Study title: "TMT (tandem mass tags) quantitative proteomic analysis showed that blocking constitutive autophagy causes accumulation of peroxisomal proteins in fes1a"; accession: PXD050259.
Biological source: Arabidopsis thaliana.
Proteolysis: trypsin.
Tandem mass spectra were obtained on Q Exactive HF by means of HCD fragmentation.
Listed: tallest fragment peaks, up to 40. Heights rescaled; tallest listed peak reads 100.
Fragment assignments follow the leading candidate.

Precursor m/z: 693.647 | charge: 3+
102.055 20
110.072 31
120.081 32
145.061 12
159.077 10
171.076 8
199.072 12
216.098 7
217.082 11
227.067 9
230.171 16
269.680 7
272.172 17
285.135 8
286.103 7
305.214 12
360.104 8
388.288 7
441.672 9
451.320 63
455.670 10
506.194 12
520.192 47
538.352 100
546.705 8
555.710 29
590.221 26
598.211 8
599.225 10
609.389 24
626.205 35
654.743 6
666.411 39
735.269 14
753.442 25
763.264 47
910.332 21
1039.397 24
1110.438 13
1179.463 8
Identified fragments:
102.055 a1
110.072 Imm-H
120.081 Imm-F
145.061 int. SG
159.077 int. AS
216.098 int. SGA
217.082 a2
227.067 b2-H2O
269.680 y2++
285.135 int. HF
305.214 intact tag
360.104 b3
451.320 y1
455.670 b7++
520.192 b8++
538.352 y2
546.705 b9-H2O++
555.710 b9++
590.221 b10-H2O++
598.211 a5
599.225 b10++
609.389 y3
626.205 b5
654.743 b11-H2O++
666.411 y4
735.269 a6
753.442 y5
763.264 b6
910.332 b7
Hits:
1. [Acetyl]-SDDEHHFEASESGASK[TMTpro] | high, 99%
Formula: C80[13C]7H128N22[15N]2O35 | Calculated monoisotopic mass: 2077.9149 Da | Explained intensity: 84% | Bonds covered: 12 of 15 | Order not shown by the fragments: S1-D3, E4-H5